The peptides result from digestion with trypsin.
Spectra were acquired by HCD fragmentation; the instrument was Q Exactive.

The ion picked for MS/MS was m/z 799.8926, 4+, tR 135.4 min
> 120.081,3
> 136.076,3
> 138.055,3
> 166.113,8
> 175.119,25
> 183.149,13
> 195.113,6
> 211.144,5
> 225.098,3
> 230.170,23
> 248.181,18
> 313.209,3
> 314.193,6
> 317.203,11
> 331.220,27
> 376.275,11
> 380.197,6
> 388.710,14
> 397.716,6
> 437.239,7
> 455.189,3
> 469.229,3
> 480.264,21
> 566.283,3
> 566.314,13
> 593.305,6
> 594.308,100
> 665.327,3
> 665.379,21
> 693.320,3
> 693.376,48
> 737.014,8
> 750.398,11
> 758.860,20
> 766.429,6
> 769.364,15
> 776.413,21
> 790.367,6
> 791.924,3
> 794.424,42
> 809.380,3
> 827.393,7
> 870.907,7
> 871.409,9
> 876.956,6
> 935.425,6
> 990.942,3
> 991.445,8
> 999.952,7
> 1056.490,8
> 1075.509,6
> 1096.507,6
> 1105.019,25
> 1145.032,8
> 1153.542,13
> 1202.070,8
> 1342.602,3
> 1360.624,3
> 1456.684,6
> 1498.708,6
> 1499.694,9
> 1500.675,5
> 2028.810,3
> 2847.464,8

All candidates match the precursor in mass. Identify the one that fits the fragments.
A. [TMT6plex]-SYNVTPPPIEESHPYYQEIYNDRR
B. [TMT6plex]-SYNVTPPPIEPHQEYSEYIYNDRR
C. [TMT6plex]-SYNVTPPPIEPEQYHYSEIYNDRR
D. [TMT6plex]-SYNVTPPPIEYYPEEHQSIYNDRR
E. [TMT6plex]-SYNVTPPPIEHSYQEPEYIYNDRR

Option A.

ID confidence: near certain, 99%
Ion assignments: 175.12: y1 | 331.22: y2 | 166.11: y2²⁺ | 758.86: y11²⁺ | 827.39: y12²⁺ | 870.91: y13²⁺ | 935.43: y14²⁺ | 999.95: y15²⁺ | 1056.49: y16²⁺ | 1105.02: y17²⁺ | 737.01: y17³⁺ | 1153.54: y18²⁺ | 769.36: y18³⁺ | 1202.07: y19²⁺ | 317.20: b1 | 480.26: b2 | 594.31: b3 | 693.38: b4 | 794.42: b5 | 313.21: y2-H2O | 314.19: y2-NH3 | 1498.71: y11-H2O | 1499.69: y11-NH3 | 990.94: y15-H2O²⁺ | 1096.51: y17-NH3²⁺ | 1145.03: y18-NH3²⁺ | 776.41: b5-H2O | 566.31: a3 | 665.38: a4 | 766.43: a5 | 183.15: internal PI-CO | 195.11: internal PP | 211.14: internal PI | 225.10: internal SH | 437.24: internal PPIE | 455.19: internal YYQ | 469.23: internal PIEE | 566.28: internal PPIEE | 693.32: internal PIEESH | 136.08: immonium Y | 230.17: tag ion | 871.41: y13²⁺ M+1